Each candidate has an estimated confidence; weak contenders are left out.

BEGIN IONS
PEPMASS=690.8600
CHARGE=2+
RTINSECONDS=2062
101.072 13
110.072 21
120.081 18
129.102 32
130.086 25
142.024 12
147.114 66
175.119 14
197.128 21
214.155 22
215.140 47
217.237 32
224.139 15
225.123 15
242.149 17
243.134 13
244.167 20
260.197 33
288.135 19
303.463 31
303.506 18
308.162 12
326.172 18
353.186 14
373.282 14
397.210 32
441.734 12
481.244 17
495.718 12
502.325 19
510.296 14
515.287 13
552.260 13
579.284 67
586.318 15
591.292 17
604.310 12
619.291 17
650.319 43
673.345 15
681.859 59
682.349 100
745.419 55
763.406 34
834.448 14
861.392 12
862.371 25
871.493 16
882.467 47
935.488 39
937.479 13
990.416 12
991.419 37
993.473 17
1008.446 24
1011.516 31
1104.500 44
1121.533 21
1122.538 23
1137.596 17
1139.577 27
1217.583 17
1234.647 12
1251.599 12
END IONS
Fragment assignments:
ion	m/z
y1 +K	147.114
y2 +L	260.197
y3 +L	373.282
y4 +E	502.325
y7 +GAD	745.419
y8 +H	882.467
y8 2+	441.734
y9 +E	1011.516
y10 +Q	1139.577
b2 +QL	242.149
b9	1008.446
b10 +L	1121.533
y1-H2O	129.102
y1-NH3	130.086
y10-NH3	1122.538
y11-H2O	1234.647
b2-H2O	224.139
b2-NH3	225.123
b3-NH3	353.186
b4-H2O	481.244
b5-NH3	619.291
b8-H2O	861.392
b8-NH3	862.371
b9-H2O	990.416
b9-NH3	991.419
b9-H2O 2+	495.718
b10-NH3	1104.500
b10-H2O 2+	552.260
b11-NH3	1217.583
a1	101.072
a2	214.155
precursor-H2O 2+	681.859
precursor-NH3 2+	682.349
int(EL-CO)	215.140
int(EL)	243.134
Imm-H	110.072
Possible peptides:
1. QLQEHGADELLK: confident, 99%
PTMs: none | Elemental formula: C59H97N17O21 | Monoisotopic mass: 1379.7045 Da | Explained intensity: 62% | Cleavages seen: 8 of 11 | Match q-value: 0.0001 | Protein: Actin-related protein 2/3 complex subunit 2 (Arpc2, Q9VIM5) | Protein's organism: Drosophila melanogaster | Neutral mass: 1379.705 Da | Order not shown by the fragments: Q1-L2, G6-D8

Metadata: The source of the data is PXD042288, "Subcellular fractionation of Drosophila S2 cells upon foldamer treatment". Source organism: Drosophila melanogaster. Cells were separated with a subcellular protein fractionation kit with an adapted MNase step, then digested by iST with SP3. Peptides were run on nanoLC C18 with a 50-min gradient and DDA on a Q Exactive HF or Orbitrap Exploris 480. The sample: material: cultured cells; medium: Schneider's Drosophila medium; time: 48 h. Protease: trypsin. Instrument: Q Exactive HF; fragmentation: HCD.